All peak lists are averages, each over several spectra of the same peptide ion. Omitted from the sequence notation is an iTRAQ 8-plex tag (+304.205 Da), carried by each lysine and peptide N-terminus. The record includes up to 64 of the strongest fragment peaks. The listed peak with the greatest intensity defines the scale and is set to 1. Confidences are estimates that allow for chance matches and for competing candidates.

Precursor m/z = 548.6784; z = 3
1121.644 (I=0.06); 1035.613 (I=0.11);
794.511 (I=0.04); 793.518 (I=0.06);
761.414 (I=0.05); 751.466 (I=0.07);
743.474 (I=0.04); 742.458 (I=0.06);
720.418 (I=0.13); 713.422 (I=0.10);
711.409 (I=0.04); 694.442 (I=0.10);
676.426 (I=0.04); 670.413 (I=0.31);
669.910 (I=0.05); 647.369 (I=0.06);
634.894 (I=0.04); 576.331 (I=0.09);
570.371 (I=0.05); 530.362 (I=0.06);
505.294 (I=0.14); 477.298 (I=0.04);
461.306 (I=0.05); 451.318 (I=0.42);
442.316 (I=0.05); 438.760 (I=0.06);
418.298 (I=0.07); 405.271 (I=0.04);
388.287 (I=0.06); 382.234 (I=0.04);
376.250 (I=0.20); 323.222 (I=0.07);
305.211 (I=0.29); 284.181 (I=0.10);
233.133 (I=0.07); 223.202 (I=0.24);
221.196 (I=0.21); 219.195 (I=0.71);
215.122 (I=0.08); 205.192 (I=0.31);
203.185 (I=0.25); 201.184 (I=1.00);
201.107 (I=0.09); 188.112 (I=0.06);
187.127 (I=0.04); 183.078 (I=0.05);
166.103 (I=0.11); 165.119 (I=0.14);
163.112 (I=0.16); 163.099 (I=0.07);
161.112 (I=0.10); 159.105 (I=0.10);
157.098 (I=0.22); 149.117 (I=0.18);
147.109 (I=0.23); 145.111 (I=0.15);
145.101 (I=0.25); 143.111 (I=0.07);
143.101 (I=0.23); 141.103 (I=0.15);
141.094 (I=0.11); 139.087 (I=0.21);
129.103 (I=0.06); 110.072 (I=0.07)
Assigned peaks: y1 at 451.318, y2++ at 442.316, y5++ at 570.371, y6++ at 634.894, b1 at 376.250, b2 at 505.294, b3 at 576.331, b4 at 647.369, b5 at 761.414, a2 at 477.298, cleaved tag at 305.211
Ranked matches:
#1 AEAANKK, 90%
Elemental formula: C51[13C]21H126N19[15N]3O20; Calculated monoisotopic mass: 1643.0134 Da; Intensity explained: 16%; Bond coverage: 6 of 6; Order not shown by the fragments: none

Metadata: In terms of species, the sample is from Escherichia coli. Tandem mass spectra were obtained by HCD.